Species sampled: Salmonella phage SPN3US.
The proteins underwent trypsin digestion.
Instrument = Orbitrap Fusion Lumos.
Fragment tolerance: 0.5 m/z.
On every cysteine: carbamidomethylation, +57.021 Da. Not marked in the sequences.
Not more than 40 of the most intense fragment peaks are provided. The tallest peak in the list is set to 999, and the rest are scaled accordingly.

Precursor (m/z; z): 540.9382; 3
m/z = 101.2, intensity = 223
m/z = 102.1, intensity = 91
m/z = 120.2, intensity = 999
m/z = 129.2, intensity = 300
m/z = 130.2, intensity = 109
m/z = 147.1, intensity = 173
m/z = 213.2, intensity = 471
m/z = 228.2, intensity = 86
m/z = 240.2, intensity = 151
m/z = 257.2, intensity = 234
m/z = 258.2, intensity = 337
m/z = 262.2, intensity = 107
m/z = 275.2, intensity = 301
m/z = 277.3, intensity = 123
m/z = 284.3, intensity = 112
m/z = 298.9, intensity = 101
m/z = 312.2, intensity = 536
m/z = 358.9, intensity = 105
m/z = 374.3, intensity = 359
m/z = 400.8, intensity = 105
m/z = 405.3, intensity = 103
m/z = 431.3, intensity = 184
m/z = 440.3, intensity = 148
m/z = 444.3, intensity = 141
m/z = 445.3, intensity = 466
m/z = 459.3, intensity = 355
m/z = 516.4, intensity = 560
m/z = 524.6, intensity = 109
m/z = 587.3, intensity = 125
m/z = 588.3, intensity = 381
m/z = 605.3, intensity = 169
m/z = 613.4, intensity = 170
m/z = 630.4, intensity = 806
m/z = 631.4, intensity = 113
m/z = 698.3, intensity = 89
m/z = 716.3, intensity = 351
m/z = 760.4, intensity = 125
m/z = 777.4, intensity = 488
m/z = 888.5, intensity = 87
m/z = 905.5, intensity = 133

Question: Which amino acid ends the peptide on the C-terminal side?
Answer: The residue is lysine (K).

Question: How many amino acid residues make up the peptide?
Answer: Its length is 15 residues.

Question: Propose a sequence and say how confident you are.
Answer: GAPDVFEQFNAAVQK, 99%

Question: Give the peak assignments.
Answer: y1 (147.1); y2 (275.2); y3 (374.3); y4 (445.3); y5 (516.4); y6 (630.4); y7 (777.4); y8 (905.5); b5 (440.3); b6 (587.3); b7 (716.3); b7^2 (358.9); y2-H2O (257.2); y6-NH3 (613.4); y7-NH3 (760.4); y8-NH3 (888.5); a2 (101.2); b2 or y1-H2O (129.2); y12^2 or b7-H2O (698.3); imm. F (120.2); y6 M+1 (631.4)

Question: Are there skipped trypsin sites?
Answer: There are none.

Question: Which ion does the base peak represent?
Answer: The peak at m/z 120.2 is imm. F: the immonium ion of phenylalanine.